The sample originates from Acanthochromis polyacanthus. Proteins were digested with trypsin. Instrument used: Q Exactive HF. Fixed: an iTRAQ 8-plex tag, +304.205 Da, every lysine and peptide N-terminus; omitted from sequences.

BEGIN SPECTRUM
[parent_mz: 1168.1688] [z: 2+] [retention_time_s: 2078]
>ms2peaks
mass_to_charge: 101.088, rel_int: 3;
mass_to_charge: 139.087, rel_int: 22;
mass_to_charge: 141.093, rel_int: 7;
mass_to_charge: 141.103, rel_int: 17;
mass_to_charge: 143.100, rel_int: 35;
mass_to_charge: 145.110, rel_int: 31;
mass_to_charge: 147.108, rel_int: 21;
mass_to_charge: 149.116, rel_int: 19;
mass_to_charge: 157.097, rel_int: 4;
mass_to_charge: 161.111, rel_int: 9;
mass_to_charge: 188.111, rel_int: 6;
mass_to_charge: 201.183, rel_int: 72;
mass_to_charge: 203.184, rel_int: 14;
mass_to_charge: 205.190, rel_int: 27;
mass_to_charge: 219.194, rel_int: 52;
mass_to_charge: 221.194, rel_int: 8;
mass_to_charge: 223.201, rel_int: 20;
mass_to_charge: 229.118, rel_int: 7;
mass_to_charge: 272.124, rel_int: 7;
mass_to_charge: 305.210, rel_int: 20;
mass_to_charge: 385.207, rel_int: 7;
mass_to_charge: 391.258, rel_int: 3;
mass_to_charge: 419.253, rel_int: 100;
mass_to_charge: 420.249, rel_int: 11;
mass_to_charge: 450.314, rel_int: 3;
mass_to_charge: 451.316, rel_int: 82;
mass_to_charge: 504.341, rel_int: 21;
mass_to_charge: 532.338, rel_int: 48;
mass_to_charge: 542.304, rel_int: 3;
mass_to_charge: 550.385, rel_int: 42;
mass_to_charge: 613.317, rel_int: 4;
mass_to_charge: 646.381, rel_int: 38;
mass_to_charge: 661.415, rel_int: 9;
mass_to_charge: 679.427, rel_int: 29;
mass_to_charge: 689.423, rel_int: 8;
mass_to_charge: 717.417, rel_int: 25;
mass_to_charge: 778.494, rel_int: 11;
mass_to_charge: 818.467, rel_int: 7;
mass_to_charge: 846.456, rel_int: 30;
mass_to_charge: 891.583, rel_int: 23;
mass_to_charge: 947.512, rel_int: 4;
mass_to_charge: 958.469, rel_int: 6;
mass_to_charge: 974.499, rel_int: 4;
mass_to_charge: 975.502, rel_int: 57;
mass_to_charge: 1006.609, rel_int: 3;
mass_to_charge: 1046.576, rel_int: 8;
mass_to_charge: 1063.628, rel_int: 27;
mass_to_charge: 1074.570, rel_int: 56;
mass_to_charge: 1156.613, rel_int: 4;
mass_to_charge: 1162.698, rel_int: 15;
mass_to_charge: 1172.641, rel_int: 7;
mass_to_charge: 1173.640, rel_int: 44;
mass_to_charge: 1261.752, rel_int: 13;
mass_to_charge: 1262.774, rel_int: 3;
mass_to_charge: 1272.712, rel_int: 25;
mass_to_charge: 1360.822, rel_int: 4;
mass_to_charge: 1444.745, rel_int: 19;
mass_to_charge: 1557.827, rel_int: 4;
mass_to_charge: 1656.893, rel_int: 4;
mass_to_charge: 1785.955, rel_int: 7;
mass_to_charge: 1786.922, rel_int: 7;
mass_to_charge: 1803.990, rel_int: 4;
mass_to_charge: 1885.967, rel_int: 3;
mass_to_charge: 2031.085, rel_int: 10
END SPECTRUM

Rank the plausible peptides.
NINAEEVVVGDLVEVK (confidence 99%)

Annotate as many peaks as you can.
157.097 -> internal-VG | 229.118 -> internal-EV | 272.124 -> internal-VGD | 305.210 -> tag ion | 385.207 -> internal-VGDL | 391.258 -> a1 | 419.253 -> b1 | 451.316 -> y1 | 504.341 -> a2 | 532.338 -> b2 | 550.385 -> y2 | 646.381 -> b3 | 661.415 -> y3-H2O | 679.427 -> y3 | 689.423 -> a4 | 717.417 -> b4 | 778.494 -> y4 | 818.467 -> a5 | 846.456 -> b5 | 891.583 -> y5 | 947.512 -> a6 | 958.469 -> b6-NH3 | 975.502 -> b6 | 1006.609 -> y6 | 1046.576 -> a7 | 1063.628 -> y7 | 1074.570 -> b7 | 1156.613 -> b8-NH3 | 1162.698 -> y8 | 1173.640 -> b8 | 1261.752 -> y9 | 1272.712 -> b9 | 1360.822 -> y10 | 1444.745 -> b11 | 1557.827 -> b12 | 1656.893 -> b13 | 1785.955 -> b14 | 1803.990 -> y14

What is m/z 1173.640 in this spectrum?
For m/z 1173.640, the assignment is b8: the first 8 residues (NINAEEVV), charge 1+.